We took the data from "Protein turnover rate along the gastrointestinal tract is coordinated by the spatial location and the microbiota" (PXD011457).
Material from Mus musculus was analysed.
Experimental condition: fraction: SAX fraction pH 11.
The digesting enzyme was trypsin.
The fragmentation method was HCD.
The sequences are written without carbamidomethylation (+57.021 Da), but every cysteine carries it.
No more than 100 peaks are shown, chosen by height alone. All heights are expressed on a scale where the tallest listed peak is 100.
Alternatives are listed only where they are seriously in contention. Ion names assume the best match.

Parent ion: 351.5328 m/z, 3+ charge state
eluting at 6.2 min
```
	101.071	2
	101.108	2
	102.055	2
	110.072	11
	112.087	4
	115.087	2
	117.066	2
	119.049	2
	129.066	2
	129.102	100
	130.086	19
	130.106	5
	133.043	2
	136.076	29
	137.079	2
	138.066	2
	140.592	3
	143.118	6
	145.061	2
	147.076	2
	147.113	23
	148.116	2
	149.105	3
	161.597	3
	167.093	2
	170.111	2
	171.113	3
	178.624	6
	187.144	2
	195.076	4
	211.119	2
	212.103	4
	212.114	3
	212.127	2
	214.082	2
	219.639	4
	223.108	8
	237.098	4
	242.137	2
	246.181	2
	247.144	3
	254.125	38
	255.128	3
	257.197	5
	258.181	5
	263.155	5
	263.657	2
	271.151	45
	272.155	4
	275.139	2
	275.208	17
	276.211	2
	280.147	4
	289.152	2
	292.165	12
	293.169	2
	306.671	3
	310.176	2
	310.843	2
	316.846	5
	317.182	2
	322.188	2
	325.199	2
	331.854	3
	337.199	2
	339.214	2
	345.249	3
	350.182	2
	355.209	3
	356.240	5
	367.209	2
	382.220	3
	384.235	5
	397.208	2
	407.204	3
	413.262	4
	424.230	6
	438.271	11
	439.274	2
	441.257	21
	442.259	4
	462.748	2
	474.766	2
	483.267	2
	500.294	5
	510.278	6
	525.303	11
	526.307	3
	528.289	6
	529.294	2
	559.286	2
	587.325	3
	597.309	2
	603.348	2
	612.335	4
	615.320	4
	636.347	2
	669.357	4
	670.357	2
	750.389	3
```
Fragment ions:
| m/z | ion |
|---|---|
| 101.108 | immonium K |
| 112.087 | immonium R-NH3 |
| 117.066 | int(GS-CO) |
| 129.102 | y1-H2O |
| 130.086 | y1-NH3 |
| 130.106 | y1-H2O iso1 |
| 136.076 | immonium Y |
| 137.079 | immonium Y iso1 |
| 143.118 | int(IG-CO) |
| 145.061 | int(GS) |
| 147.113 | y1 |
| 148.116 | y1 iso1 |
| 171.113 | int(IG) |
| 212.127 | b4-H2O^2 |
| 219.639 | y3^2 |
| 254.125 | b2-NH3 |
| 255.128 | b2-NH3 iso1 |
| 257.197 | y2-H2O |
| 258.181 | y2-NH3 |
| 263.155 | y4^2 |
| 263.657 | y4^2 iso1 |
| 271.151 | b2 |
| 272.155 | b2 iso1 |
| 275.208 | y2 |
| 276.211 | y2 iso1 |
| 292.165 | int(YK) |
| 293.169 | int(YK) iso1 |
| 306.671 | y5^2 |
| 356.240 | a3 |
| 367.209 | b3-NH3 |
| 384.235 | b3 |
| 413.262 | a4 |
| 424.230 | b4-NH3 |
| 438.271 | y3 |
| 439.274 | y3 iso1 |
| 441.257 | b4 |
| 442.259 | b4 iso1 |
| 500.294 | a5 |
| 510.278 | b5-H2O |
| 525.303 | y4 |
| 526.307 | y4 iso1 |
| 528.289 | b5 |
| 529.294 | b5 iso1 |
| 587.325 | a6 |
| 597.309 | b6-H2O |
| 612.335 | y5 |
| 615.320 | b6 |
| 669.357 | y6 |
| 670.357 | y6 iso1 |
Hits:
1. NRIGSSYKK	confident, 99%
Molecular formula: C45H77N15O14 | Mass error: -0.8 ppm | Matched intensity: 77% | Bonds covered: 7 of 8 | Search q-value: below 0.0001 | Protein: Hephaestin (Heph, Q9Z0Z4) | Position in protein: 67-75 | Taxon: Mus musculus